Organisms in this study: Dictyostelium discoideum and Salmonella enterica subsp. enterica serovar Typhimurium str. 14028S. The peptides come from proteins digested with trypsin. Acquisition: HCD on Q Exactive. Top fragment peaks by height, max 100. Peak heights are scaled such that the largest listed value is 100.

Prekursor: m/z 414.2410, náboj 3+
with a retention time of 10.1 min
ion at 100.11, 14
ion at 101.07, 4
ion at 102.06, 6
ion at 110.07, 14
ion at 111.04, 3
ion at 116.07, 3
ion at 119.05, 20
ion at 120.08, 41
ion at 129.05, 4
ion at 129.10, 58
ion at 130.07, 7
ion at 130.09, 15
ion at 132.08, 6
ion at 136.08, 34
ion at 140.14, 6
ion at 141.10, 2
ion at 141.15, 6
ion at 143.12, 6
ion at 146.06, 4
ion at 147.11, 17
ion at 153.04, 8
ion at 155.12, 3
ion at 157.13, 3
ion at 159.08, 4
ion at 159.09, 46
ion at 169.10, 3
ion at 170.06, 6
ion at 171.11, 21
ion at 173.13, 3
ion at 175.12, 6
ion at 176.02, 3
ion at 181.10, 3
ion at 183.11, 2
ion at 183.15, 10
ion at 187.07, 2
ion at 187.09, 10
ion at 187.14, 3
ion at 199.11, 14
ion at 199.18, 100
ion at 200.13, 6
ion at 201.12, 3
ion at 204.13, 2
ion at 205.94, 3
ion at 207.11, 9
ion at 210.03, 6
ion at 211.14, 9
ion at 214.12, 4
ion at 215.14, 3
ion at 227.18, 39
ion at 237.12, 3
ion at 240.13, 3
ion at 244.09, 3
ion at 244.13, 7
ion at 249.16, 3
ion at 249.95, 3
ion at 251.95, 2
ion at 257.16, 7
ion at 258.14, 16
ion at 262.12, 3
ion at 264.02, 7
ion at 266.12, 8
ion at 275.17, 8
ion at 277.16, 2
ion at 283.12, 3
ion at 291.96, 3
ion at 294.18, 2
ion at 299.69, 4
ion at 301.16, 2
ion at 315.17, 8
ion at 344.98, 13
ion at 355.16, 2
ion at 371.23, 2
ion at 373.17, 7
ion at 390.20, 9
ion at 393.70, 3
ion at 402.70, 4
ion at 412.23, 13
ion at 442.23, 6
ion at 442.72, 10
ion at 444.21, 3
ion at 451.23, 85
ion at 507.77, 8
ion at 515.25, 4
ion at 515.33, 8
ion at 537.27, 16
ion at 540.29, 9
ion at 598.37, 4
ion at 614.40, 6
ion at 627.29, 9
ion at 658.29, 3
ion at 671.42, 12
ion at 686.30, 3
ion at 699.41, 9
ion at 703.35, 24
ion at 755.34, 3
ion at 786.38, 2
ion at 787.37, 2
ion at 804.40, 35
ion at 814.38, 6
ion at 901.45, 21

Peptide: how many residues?
The peptide is 10 residues long.

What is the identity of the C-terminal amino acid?
Lysine (K)

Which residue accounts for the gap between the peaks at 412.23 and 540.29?
For a gap of 128.06, the match is glutamine (Q), with residue mass 128.06.

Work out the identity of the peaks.
y1 +K = 147.11, y2 +Q = 275.17, y3 +H = 412.23, y4 +Q = 540.29, y5 +Y = 703.35, y6 +T = 804.40, y6++ = 402.70, y7 +P = 901.45, y7++ = 451.23, y7+++ = 301.16, y8++ +L = 507.77, b2 +LL = 227.18, y1-H2O = 129.10, y1-NH3 = 130.09, y2-H2O = 257.16, y2-NH3 = 258.14, y6-H2O = 786.38, y6-NH3 = 787.37, y6-H2O++ = 393.70, y7-H2O++ = 442.23, y7-NH3++ = 442.72, a2 = 199.18, PT-CO internal = 171.11, PT-H2O internal = 181.10, LP-CO internal = 183.15, PT internal = 199.11, LP internal = 211.14, QH internal = 266.12, PTYQH internal = 627.29, PTYQHQ internal = 755.34, Q immonium = 101.07, H immonium = 110.07, Y immonium = 136.08

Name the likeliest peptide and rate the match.
LLLPTYQHQK (0.99)
Probable second peptide in the scan: KDAEAWFNEK, charge 3, m/z 413.20; its peaks: b2 = 244.13, b3 = 315.17, y3 = 390.20, b4 = 444.21, y4 = 537.27